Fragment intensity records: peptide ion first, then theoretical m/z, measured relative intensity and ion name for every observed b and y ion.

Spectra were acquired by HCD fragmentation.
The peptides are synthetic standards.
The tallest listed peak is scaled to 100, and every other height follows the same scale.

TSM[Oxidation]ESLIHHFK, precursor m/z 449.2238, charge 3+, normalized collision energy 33
147.1128=40 = y1
189.0870=37 = b2
216.1237=7 = y3 2+
284.6532=20 = y4 2+
294.1812=61 = y2
336.1224=4 = b3
341.1952=12 = y5 2+
397.7372=7 = y6 2+
431.2401=100 = y3
441.2532=27 = y7 2+
505.7745=20 = y8 2+
552.1970=4 = b5
568.2991=100 = y4
579.2922=14 = y9 2+
622.8082=14 = y10 2+
681.3831=53 = y5
794.4672=20 = y6
881.4992=60 = y7
1010.5418=36 = y8

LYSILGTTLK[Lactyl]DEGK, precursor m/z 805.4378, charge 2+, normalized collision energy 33
147.1128=16 = y1
204.1343=9 = y2
277.1547=44 = b2
333.1768=14 = y3
364.1867=48 = b3
448.2038=28 = y4
477.2708=8 = b4
648.3199=38 = y5
761.4039=15 = y6
862.4517=22 = y7
963.4993=18 = y8
1020.5208=100 = y9
1133.6049=54 = y10
1246.6890=7 = y11
1333.7209=24 = y12

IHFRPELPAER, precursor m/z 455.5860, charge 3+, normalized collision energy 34
175.1190=42 = y1
236.6293=13 = y4 2+
251.1503=21 = b2
304.1616=1 = y2
375.1987=7 = y3
390.7112=10 = b6 2+
406.2191=4 = y7 2+
472.2514=38 = y4
484.2696=10 = y8 2+
557.8038=100 = y9 2+
585.3355=12 = y5
626.3333=41 = y10 2+
714.3781=3 = y6
780.4152=7 = b6
811.4308=34 = y7
893.4992=2 = b7
967.5320=1 = y8